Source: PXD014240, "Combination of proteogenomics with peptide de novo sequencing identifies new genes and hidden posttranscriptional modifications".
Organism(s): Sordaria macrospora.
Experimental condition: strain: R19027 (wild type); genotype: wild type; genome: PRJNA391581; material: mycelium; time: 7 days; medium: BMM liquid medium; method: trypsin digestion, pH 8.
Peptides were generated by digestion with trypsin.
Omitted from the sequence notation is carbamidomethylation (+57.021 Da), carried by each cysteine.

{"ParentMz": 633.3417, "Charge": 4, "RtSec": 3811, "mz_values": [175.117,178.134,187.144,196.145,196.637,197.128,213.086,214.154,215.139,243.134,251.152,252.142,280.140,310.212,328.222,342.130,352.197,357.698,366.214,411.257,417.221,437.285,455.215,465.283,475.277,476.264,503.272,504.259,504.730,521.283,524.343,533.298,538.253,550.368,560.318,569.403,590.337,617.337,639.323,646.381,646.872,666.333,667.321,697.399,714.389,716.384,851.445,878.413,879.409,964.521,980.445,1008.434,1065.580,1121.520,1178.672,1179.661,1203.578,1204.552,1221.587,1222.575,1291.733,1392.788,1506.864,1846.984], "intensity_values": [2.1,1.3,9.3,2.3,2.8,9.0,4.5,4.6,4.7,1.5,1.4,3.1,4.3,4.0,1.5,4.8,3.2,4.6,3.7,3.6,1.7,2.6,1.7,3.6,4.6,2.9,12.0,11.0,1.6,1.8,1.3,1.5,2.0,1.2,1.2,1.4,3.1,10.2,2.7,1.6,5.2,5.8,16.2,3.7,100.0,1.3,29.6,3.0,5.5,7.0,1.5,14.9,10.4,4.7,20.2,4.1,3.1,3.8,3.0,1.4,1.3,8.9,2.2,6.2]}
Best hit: QLAAHYPDELTILTLHPGAVNTR (near certain)
Elemental formula: C113H180N32O34
Precursor mass error: +1.5 ppm
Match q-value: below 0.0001
Taxon: Sordaria macrospora
Neutral mass: 2529.338 Da
Residues whose order the peaks leave open: Q1-A4, P7-L10, A19-T22
Peak annotations: y1 at 175.12, internal LT-CO at 187.14, internal LT-H2O at 197.13, internal PD at 213.09, a2 at 214.15, internal LT at 215.14, internal EL at 243.13, internal LH at 251.15, b5-H2O^2 at 252.14, internal AAH at 280.14, internal LTI-H2O at 310.21, internal LTI at 328.22, internal PDE at 342.13, internal TLH at 352.20, y7^2 at 357.70, b4-H2O at 366.21, y8-H2O^2 at 417.22, internal PDEL at 455.22, internal LTLH at 465.28, b5-H2O at 503.27, b5-NH3 at 504.26, b9-NH3^2 at 504.73, b5 at 521.28, y10^2 at 533.30, y5 at 560.32, y6 at 617.34, y12^2 at 646.38, b6-H2O at 666.33, b6-NH3 at 667.32, y7 at 714.39, y19^3 at 716.38, y8 at 851.45, b8-H2O at 878.41, b8-NH3 at 879.41, y9 at 964.52, b9-NH3 at 1008.43, y10 at 1065.58, b10-NH3 at 1121.52, y11 at 1178.67, b11-H2O at 1221.59, b11-NH3 at 1222.58, y12 at 1291.73, y13 at 1392.79, y17 at 1846.98